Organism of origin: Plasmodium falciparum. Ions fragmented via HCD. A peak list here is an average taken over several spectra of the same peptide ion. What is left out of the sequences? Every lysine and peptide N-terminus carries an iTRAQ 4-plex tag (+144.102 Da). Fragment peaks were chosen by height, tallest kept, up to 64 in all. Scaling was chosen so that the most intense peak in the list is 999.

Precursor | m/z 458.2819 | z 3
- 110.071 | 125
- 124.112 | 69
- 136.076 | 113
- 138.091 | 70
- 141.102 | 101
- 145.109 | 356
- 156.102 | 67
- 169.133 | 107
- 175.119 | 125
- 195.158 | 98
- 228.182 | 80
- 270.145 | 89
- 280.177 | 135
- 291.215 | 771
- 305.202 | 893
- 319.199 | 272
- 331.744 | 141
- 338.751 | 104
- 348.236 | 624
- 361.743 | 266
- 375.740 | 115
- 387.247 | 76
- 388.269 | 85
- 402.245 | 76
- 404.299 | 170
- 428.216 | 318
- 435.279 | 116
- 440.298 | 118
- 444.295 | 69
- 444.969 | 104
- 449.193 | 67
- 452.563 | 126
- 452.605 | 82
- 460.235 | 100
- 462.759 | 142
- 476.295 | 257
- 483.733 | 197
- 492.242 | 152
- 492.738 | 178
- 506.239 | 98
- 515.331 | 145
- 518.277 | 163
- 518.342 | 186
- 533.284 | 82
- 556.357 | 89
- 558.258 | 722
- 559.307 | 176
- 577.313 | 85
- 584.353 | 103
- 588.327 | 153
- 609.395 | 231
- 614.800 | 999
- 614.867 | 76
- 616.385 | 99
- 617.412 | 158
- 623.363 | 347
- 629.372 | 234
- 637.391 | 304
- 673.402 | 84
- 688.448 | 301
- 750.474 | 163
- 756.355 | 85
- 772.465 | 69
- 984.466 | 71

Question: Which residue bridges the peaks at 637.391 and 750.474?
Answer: The difference is 113.083, which corresponds to leucine or isoleucine (L/I), residue mass 113.084.

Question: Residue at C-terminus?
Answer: Lysine (K).

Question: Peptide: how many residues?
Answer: 8 amino acid residues.

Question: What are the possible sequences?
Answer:
  KGYLFQGK (0.99)

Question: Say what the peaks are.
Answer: 291.215 [y1], 348.236 [y2], 145.109 [cleaved tag], 623.363 [y4], 637.391 [b3], 319.199 [b3(2+)], 476.295 [y3], 609.395 [a3], 750.474 [b4], 375.740 [b4(2+)], 136.076 [imm Y], 452.605 [prec-NH3(3+)]

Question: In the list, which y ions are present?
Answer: y1, y2, y3 and y4.